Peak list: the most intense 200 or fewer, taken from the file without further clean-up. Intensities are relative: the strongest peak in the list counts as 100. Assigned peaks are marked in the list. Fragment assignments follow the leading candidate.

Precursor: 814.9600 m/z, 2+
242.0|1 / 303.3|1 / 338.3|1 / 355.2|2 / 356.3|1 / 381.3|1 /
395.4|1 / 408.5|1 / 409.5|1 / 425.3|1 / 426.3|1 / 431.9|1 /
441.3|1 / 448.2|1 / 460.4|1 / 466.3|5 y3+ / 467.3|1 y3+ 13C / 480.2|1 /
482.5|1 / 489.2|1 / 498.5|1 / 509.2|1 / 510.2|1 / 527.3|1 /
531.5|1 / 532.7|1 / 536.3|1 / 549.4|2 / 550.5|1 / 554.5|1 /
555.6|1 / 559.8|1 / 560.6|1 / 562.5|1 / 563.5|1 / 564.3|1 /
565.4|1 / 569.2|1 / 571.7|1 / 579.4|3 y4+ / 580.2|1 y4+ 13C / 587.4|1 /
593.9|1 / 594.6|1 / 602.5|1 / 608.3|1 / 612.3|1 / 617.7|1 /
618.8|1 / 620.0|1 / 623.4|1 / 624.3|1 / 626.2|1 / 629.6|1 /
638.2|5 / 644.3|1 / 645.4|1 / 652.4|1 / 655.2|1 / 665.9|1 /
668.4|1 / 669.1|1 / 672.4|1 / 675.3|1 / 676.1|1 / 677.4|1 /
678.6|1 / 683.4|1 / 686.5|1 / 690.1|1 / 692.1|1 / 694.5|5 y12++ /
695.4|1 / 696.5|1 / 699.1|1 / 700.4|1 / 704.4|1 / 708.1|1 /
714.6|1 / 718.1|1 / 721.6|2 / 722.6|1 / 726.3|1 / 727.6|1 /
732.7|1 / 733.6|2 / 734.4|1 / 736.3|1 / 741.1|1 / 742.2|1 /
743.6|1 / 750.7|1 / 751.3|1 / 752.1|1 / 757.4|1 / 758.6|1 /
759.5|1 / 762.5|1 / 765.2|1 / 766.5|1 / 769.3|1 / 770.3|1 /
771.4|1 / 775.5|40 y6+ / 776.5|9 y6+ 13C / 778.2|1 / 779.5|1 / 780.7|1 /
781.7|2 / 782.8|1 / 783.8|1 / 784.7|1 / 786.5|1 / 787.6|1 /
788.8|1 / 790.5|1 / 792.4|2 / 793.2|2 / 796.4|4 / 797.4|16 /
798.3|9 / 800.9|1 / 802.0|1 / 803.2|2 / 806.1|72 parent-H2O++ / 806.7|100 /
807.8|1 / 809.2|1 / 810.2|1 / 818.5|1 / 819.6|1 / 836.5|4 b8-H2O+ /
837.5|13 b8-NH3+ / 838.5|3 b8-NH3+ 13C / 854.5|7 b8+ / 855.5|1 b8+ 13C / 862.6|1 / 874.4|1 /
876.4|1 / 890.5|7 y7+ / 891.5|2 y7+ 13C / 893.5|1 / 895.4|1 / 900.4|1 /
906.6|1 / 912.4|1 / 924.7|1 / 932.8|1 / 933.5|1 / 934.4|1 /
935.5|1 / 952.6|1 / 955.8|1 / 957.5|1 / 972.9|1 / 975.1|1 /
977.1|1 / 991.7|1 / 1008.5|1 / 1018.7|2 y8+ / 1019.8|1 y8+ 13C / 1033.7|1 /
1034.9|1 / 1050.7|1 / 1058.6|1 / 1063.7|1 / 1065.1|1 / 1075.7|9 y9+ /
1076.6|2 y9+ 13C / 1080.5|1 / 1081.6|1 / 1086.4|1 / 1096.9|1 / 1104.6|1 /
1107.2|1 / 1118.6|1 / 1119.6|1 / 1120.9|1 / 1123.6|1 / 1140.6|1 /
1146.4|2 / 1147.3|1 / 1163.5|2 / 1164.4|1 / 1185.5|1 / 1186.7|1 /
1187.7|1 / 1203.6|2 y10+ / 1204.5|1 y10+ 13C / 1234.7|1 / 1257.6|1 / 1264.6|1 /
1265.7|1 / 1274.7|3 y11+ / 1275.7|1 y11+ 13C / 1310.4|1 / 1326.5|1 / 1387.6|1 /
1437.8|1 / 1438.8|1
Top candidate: QLIAQGKDPVIYQR
Estimated confidence: 99%
Close rivals: none in contention
Theoretical neutral mass: 1627.9046 Da
Explained intensity: 43%
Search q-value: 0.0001
Measured neutral mass: 1627.905 Da
Order not shown by the fragments: Q1-L2, P9-V10, Y12-R14

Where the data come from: The study covers Bathymodiolus thermophilus and Bathymodiolus azoricus. Conditions of this sample: material: gill tissue. Protein cleavage by trypsin. Expect fragment mass errors of up to 0.5 m/z.